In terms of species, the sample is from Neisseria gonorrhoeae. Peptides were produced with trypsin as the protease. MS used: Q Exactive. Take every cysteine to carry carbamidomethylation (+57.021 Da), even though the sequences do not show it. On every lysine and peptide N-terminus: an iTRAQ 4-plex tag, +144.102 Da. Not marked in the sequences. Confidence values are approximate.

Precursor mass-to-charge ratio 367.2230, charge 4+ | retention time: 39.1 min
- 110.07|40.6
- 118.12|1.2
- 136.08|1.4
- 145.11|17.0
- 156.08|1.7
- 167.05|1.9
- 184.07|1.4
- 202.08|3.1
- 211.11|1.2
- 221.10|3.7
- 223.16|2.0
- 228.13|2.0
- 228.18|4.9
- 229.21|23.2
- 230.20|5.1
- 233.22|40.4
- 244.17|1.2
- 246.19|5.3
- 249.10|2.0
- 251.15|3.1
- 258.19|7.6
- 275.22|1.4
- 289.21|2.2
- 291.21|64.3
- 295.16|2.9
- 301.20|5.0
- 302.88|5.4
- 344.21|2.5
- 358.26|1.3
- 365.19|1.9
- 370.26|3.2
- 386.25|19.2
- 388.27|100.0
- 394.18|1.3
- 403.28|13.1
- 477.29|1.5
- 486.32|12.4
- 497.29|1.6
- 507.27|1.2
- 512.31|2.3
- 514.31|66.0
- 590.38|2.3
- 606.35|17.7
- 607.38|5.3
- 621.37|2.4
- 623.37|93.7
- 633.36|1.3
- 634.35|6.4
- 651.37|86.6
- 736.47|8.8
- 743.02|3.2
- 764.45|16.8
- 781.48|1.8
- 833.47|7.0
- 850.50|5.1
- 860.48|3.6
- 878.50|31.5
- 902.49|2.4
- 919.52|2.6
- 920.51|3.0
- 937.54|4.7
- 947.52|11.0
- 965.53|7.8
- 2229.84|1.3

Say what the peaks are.
m/z 291.21: y1 +K
m/z 388.27: y2 +P
m/z 258.19: b1 +L
m/z 386.25: b2 +Q
m/z 514.31: b3 +Q
m/z 651.37: b4 +H
m/z 764.45: b5 +L
m/z 878.50: b6 +N
m/z 965.53: b7 +S
m/z 370.26: y2-H2O
m/z 497.29: b3-NH3
m/z 633.36: b4-H2O
m/z 634.35: b4-NH3
m/z 947.52: b7-H2O
m/z 230.20: a1
m/z 358.26: a2
m/z 486.32: a3
m/z 623.37: a4
m/z 850.50: a6
m/z 937.54: a7
m/z 184.07: int NS-H2O
m/z 202.08: int NS
m/z 223.16: int HL-CO
m/z 228.13: int LN
m/z 251.15: int HL
m/z 365.19: int HLN
m/z 394.18: int QQH
m/z 507.27: int QQHL
m/z 110.07: imm H
m/z 145.11: tag ion

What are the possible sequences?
{"LQQHLNSLPK": "confident"}

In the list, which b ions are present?
b1, b2, b3, b4, b5, b6 and b7.